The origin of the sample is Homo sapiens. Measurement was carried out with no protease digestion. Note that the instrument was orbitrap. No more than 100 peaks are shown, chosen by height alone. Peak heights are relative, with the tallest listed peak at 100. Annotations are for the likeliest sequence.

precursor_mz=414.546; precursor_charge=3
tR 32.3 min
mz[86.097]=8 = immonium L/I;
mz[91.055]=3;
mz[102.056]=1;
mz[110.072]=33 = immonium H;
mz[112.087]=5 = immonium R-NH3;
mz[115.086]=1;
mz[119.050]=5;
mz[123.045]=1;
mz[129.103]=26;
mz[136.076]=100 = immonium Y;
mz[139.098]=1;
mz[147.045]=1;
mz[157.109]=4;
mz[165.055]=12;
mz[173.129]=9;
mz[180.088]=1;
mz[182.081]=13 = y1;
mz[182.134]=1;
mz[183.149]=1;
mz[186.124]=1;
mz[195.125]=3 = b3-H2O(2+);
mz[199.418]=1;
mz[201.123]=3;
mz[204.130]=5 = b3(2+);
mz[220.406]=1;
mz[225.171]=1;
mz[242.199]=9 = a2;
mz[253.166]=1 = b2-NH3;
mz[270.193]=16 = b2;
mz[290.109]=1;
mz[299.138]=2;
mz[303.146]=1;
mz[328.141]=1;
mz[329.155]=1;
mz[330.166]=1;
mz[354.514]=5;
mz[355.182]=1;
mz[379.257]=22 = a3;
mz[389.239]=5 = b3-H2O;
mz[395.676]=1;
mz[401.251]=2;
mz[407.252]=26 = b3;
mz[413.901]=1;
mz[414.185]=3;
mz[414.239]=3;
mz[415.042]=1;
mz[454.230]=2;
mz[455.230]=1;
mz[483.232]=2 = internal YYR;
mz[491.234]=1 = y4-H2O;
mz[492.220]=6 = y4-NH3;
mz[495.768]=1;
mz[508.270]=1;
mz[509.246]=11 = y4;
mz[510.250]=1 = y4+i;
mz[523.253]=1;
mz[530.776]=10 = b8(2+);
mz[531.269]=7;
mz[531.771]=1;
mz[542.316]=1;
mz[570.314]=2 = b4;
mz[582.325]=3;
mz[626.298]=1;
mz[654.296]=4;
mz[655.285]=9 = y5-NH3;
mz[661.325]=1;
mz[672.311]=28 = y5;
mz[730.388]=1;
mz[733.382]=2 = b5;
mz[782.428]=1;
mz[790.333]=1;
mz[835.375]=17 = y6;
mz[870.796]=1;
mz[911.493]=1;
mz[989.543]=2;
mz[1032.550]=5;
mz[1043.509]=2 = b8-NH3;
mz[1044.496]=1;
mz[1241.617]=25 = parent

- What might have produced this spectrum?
  RLHYYRGNY (firm)

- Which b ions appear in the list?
  b2, b3, b4, b5 and b8.

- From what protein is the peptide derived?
  ATP-binding cassette sub-family F member 1 (ABCF1, Q8NE71), residues 525 to 533.

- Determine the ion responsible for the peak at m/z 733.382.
  m/z 733.382 corresponds to b5, i.e. the first 5 residues (RLHYY), charge 1+.

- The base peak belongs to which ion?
  The ion observed at m/z 136.076 is immonium Y. It represents the immonium ion of tyrosine.